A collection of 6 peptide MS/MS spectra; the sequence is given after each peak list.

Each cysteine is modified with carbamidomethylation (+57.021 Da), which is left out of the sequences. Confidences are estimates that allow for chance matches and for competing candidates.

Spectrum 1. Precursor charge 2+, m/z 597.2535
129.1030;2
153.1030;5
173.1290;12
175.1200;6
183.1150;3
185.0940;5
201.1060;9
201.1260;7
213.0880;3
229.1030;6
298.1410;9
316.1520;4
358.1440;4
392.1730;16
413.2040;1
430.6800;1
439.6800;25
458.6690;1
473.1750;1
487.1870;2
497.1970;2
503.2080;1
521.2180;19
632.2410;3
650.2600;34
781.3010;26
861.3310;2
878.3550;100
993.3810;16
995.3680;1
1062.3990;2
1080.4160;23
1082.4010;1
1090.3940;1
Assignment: ISDPMEEGCR - secure
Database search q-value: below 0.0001
Species: Arabidopsis thaliana
Annotation: 878.3550 y7 | 650.2600 y5 | 781.3010 y6 | 439.6800 y7^2 | 1080.4160 y9 | 521.2180 y4 | 392.1730 y3 | 993.3810 y8 | 173.1290 a2 | 201.1060 PM-CO internal | 298.1410 b3-H2O | 201.1260 b2 | 175.1200 y1 | 229.1030 PM internal | 185.0940 DP-CO internal | 358.1440 PME internal | 316.1520 b3 | 213.0880 DP internal | 183.1150 b2-H2O | 861.3310 y7-NH3 | 1062.3990 y9-H2O | 487.1870 PMEE internal | 497.1970 y8^2 | 413.2040 b4 | 430.6800 y7-H2O^2 | 473.1750 DPME internal | 503.2080 y4-H2O

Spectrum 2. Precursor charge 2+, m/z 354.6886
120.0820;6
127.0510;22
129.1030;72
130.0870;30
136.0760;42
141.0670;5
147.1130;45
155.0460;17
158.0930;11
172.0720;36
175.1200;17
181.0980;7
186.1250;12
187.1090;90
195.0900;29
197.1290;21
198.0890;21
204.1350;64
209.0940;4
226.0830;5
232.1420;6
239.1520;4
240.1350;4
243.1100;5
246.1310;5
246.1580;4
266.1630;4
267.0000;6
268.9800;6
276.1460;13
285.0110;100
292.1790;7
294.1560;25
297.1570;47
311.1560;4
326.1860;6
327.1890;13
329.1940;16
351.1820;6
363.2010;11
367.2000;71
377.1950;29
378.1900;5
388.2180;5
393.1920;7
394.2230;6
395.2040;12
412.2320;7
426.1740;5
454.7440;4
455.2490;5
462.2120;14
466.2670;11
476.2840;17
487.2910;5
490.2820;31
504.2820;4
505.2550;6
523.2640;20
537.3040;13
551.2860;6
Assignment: GNAVYGK - secure
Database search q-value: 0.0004
Annotation: 187.1090 y2-NH3 | 129.1030 y1-H2O | 367.2000 y3 | 204.1350 y2 | 147.1130 y1 | 136.0760 Y immonium | 172.0720 b2 | 130.0870 y1-NH3 | 155.0460 b2-NH3 | 537.3040 y5 | 186.1250 y2-H2O | 466.2670 y4 | 226.0830 b3-NH3 | 243.1100 b3

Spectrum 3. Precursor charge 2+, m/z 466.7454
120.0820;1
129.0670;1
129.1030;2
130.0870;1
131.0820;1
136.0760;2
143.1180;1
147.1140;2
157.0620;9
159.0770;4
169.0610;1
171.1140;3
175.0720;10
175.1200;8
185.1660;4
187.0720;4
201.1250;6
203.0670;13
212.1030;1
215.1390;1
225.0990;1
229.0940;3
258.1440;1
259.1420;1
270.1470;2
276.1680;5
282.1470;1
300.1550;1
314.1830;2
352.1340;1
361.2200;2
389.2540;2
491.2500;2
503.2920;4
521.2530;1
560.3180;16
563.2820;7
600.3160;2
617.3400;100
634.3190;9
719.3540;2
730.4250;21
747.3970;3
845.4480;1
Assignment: SDIGGNITR - secure
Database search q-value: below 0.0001
Species: Arabidopsis thaliana
Annotation: 617.3400 y6 | 730.4250 y7 | 560.3180 y5 | 203.0670 b2 | 175.0720 a2 | 175.1200 y1 | 276.1680 y2 | 503.2920 y4 | 171.1140 IG internal | 229.0940 GGN internal | 600.3160 y6-NH3 | 389.2540 y3 | 845.4480 y8 | 143.1180 IG-CO internal | 259.1420 y2-NH3 | 215.1390 IT internal

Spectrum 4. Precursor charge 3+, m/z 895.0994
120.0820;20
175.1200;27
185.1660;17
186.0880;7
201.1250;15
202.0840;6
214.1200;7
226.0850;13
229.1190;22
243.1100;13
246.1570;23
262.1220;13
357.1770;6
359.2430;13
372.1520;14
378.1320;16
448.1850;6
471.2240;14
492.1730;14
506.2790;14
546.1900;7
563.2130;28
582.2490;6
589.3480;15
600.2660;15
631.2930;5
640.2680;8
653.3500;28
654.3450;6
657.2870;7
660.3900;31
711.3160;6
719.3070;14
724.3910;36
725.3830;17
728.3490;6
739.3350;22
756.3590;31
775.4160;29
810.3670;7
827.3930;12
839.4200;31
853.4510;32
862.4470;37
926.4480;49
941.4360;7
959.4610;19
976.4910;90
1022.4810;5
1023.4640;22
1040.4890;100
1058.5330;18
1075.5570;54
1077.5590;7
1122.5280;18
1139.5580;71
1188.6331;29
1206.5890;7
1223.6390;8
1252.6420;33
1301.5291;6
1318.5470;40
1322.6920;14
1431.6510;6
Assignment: VENQEGVANFDDILVNSDAFM[+15.9949]IAR - secure
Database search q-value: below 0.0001
Species: Arabidopsis thaliana
Annotation: 1040.4890 y9 | 976.4910 y9-CH4SO | 1139.5580 y10 | 1075.5570 y10-CH4SO | 926.4480 y8 | 1318.5470 b12 | 862.4470 y8-CH4SO | 724.3910 y6 | 1252.6420 y11 | 660.3900 y6-CH4SO | 839.4200 y7 | 756.3590 b7 | 775.4160 y7-CH4SO | 653.3500 y5 | 175.1200 y1 | 246.1570 y2 | 739.3350 b7-NH3 | 229.1190 b2 | 1023.4640 y9-NH3 | 120.0820 F immonium | 1122.5280 y10-NH3 | 378.1320 FDD internal | 589.3480 y5-CH4SO | 201.1250 a2 | 600.2660 b5 | 492.1730 NFDD internal | 471.2240 b4 | 372.1520 ENQ internal | 506.2790 y4 | 359.2430 y3 | 262.1220 NF internal | 243.1100 NQ internal | 827.3930 b8 | 640.2680 b6-NH3 | 657.2870 b6 | 214.1200 VN internal | 810.3670 b8-NH3 | 186.0880 AN internal | 941.4360 b9 | 202.0840 NS internal | 1431.6510 b13 | 1301.5291 b12-NH3 | 357.1770 EGVA internal | 448.1850 ANFD internal | 582.2490 b5-H2O | 1022.4810 y9-H2O

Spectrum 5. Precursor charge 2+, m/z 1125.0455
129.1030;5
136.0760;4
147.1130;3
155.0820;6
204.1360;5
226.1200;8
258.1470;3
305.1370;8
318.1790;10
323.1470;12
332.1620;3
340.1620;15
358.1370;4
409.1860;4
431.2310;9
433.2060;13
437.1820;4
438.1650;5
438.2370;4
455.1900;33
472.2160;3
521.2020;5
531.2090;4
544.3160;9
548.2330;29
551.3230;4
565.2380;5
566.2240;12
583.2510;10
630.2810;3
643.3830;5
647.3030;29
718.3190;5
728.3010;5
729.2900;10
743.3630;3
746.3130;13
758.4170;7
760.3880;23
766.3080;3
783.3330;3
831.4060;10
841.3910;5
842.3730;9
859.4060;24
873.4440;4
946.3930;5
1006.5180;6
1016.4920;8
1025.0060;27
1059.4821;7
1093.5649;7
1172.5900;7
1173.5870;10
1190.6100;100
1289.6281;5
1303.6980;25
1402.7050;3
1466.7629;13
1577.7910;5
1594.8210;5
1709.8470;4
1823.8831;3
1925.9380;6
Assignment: AEPGANDQYLPSFVIVDDNGK - secure
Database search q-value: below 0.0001
Species: Arabidopsis thaliana
Annotation: 1190.6100 y11 | 455.1900 PGAND internal | 647.3030 y6 | 548.2330 y5 | 1025.0060 y19^2 | 1303.6980 y12 | 760.3880 y7 | 340.1620 PGAN internal | 1466.7629 y13 | 433.2060 y4 | 318.1790 y3 | 1173.5870 y11-NH3 | 583.2510 PGANDQ internal | 544.3160 PSFVI internal | 431.2310 PSFV internal | 1016.4920 y19-NH3^2 | 226.1200 PGA internal | 1059.4821 b10 | 1172.5900 y11-H2O | 1093.5649 y10 | 155.0820 PG internal | 1006.5180 y9 | 643.3830 PSFVIV internal | 1577.7910 y14-NH3 | 946.3930 b9 | 129.1030 y1-H2O | 204.1360 y2 | 1594.8210 y14 | 521.2020 NDQY internal | 531.2090 y5-NH3 | 1709.8470 y15 | 136.0760 Y immonium | 358.1370 NDQ internal | 1823.8831 y16 | 766.3080 b8-NH3 | 630.2810 y6-NH3 | 743.3630 y7-NH3 | 147.1130 y1 | 332.1620 PSF internal | 783.3330 b8

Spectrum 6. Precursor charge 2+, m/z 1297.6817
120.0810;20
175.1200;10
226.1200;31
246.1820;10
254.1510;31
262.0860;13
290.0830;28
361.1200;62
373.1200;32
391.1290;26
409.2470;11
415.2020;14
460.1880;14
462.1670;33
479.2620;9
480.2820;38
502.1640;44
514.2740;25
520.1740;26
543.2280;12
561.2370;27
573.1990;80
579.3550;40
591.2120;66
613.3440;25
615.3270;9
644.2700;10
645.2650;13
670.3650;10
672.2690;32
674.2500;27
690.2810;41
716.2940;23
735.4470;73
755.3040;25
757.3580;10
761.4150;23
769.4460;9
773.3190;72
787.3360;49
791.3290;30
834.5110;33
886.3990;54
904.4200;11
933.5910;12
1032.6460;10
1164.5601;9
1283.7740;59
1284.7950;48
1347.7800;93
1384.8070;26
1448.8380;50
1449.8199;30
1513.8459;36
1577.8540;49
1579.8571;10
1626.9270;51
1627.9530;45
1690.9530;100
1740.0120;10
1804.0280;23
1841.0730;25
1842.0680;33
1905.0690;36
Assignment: ETCEAVTIIETPAM[+15.9949]VVVGVVAYVK - secure
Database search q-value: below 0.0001
Annotation: 1690.9530 y16 | 1347.7800 y13 | 573.1990 b5-H2O | 735.4470 y7 | 773.3190 b7-H2O | 591.2120 b5 | 361.1200 CEA internal | 1283.7740 y13-CH4SO | 886.3990 b8-H2O | 1448.8380 y14 | 1577.8540 y15 | 502.1640 b4-H2O | 690.2810 b6 | 579.3550 y5 | 480.2820 y4 | 1905.0690 y18 | 834.5110 y8 | 462.1670 TCEA internal | 373.1200 b3-H2O | 672.2690 b6-H2O | 791.3290 b7 | 290.0830 CE internal | 391.1290 b3 | 520.1740 b4 | 514.2740 PAM[+15.9949]VV internal | 613.3440 PAM[+15.9949]VVV internal | 1804.0280 y17 | 415.2020 PAM[+15.9949]V internal | 460.1880 CEAV internal | 262.0860 TC internal | 933.5910 y9 | 409.2470 y3 | 904.4200 b8 | 246.1820 y2 | 1032.6460 y10

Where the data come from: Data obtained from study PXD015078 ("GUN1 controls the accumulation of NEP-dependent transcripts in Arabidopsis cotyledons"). The sample originates from Arabidopsis thaliana. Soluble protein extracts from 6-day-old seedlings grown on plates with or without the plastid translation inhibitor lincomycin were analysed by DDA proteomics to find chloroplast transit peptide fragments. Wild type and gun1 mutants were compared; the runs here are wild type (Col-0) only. Proteins were subjected to digestion with trypsin. Tandem mass spectra were obtained on Q Exactive.